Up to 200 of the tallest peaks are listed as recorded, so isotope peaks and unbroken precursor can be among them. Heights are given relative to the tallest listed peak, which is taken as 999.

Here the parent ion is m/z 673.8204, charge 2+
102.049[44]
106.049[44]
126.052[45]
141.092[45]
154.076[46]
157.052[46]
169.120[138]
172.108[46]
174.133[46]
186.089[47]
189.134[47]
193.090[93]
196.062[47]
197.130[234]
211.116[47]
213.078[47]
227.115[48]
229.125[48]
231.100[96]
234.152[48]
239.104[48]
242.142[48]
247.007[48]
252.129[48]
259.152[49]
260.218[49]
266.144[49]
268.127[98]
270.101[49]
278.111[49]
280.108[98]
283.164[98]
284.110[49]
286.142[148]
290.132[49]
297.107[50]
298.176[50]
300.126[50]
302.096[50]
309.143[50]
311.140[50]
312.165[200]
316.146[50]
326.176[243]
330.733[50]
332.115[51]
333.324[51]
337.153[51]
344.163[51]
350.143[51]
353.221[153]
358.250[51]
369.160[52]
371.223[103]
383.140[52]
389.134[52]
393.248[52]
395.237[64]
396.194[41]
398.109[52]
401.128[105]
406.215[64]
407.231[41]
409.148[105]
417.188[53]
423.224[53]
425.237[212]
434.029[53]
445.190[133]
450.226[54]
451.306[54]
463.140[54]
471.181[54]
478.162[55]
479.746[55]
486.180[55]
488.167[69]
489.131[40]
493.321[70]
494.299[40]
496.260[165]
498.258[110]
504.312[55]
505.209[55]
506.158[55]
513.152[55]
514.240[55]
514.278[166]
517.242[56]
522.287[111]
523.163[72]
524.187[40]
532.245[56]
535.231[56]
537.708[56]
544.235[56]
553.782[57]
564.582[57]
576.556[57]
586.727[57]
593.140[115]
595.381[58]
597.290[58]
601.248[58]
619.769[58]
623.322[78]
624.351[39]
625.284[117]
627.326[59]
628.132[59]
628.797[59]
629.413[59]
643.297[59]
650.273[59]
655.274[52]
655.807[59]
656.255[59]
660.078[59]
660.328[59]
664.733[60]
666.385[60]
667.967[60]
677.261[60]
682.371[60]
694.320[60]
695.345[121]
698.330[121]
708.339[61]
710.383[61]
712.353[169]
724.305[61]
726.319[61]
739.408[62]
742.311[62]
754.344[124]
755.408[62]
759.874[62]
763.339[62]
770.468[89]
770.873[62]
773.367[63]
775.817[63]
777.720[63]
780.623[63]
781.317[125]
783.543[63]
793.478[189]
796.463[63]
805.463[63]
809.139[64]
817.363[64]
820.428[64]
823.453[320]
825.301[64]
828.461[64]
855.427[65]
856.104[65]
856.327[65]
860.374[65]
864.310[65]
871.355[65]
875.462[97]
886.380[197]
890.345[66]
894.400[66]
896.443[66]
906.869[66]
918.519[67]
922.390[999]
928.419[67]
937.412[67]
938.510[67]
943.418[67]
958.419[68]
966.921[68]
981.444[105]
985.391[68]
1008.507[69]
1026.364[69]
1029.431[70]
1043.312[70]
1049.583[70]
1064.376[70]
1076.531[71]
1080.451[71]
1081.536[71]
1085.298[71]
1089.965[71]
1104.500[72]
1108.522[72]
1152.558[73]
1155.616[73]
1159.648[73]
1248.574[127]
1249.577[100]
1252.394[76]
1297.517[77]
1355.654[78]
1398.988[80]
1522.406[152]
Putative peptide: IDPVPTSIDESSS
Certainty: 99%
Mods: none
Molecular formula: C56H91N13O25
Calculated monoisotopic mass: 1345.6249 Da
Precursor mass error: +1.0 ppm
Matched intensity: 22%
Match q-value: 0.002
Source protein: Protein FAM78A (FAM78A, Q5JUQ0)
Taxon: Homo sapiens
Precursor neutral mass: 1345.626 Da
Assignments: y1 = 106.049, b2 = 229.125, internal-PTS-H2O = 268.127, y3 = 280.108, internal-PTS = 286.142, a3 = 298.176, internal-SID = 316.146, b3 = 326.176, b4-H2O = 407.231, y4 = 409.148, internal-TSID = 417.188, b4 = 425.237, internal-SIDE = 445.190, a5 = 494.299, y5-H2O = 506.158, internal-PTSID = 514.240, b5 = 522.287, y5 = 524.187, b6 = 623.322, internal-PTSIDE = 643.297, a7 = 682.371, b7 = 710.383, y7 = 724.305, b8-H2O = 805.463, b8 = 823.453, y9 = 922.390, b9 = 938.510

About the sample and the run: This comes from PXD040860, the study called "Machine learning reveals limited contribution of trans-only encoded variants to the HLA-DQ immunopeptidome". The sample originates from Homo sapiens. HLA-DQ affinity purification with SPVL3 antibody from cell pellets, acid elution, offline C18 RP-HPLC fractionation at pH 2 (2-min fractions), with iRT peptides added; nanoLC C18 gradient, TripleTOF 5600, positive mode IDA with CID. Sample conditions: run type: fraction series; strain: IHW09093; material: HLA-homozygous B lymphoblastoid cells; medium: RPMI with 15% fetal bovine serum and sodium pyruvate; extract: HLA-DQ-bound peptides (SPVL3 antibody affinity eluate); fraction: RP-HPLC fraction 19. The samples were not digested with a protease. Spectra from TripleTOF 5600.